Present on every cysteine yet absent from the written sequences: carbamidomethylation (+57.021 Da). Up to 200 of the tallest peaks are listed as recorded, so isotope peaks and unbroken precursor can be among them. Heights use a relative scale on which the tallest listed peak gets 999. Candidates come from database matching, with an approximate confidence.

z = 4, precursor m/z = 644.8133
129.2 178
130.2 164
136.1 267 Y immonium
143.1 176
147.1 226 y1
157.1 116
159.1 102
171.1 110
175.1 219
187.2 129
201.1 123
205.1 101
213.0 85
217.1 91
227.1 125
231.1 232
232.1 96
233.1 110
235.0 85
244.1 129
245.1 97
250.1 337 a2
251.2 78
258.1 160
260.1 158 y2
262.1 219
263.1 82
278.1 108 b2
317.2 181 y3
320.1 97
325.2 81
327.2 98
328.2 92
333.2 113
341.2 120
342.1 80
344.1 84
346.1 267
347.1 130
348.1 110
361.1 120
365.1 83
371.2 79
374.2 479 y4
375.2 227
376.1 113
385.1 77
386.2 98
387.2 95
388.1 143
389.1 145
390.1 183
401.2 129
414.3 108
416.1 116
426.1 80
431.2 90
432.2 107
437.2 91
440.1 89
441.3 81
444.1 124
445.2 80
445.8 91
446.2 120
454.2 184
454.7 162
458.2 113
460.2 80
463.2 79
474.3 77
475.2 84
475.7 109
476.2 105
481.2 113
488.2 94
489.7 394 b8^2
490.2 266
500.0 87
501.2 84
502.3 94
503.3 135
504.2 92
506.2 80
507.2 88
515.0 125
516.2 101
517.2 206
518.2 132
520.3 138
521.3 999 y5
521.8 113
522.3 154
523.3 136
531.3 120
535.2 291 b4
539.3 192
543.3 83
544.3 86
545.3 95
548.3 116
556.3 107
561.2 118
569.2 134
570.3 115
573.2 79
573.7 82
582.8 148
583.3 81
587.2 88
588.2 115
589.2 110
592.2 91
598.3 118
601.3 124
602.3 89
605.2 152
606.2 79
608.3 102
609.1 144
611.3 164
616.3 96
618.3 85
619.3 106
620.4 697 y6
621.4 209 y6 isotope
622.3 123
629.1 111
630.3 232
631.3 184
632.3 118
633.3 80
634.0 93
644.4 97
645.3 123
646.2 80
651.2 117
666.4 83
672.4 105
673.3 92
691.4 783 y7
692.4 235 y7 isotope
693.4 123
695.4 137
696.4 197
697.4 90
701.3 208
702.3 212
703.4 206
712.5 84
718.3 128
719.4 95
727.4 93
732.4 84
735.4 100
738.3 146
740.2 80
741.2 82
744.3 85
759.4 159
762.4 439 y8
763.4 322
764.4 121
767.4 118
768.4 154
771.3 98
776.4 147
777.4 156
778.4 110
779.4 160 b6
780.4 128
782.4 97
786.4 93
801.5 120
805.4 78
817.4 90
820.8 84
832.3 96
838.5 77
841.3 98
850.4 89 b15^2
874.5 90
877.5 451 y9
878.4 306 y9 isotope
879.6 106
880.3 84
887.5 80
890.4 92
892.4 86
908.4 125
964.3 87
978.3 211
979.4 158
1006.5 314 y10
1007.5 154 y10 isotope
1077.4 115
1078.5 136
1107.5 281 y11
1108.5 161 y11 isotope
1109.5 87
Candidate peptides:
1) NYKEPFQAVSSSMTEDAAVFGGLK - 0.99
Chemical formula: C114H174N28O38S | Theoretical neutral mass: 2575.2265 Da | Mass error: -0.9 ppm | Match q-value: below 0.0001 | Source protein: Nitrogenase molybdenum-iron protein beta chain (nifK, O84930) | Residues: 105-128 | Species: Trichodesmium erythraeum | Neutral mass: 2575.224 Da

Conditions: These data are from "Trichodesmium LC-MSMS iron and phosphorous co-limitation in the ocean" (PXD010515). organism=Trichodesmium erythraeum IMS101. Conditions of this sample: strain: IMS101. Cleaved with trypsin. Analysis was carried out on Orbitrap Fusion. Low-resolution MS/MS; allow 0.5 m/z on fragment masses.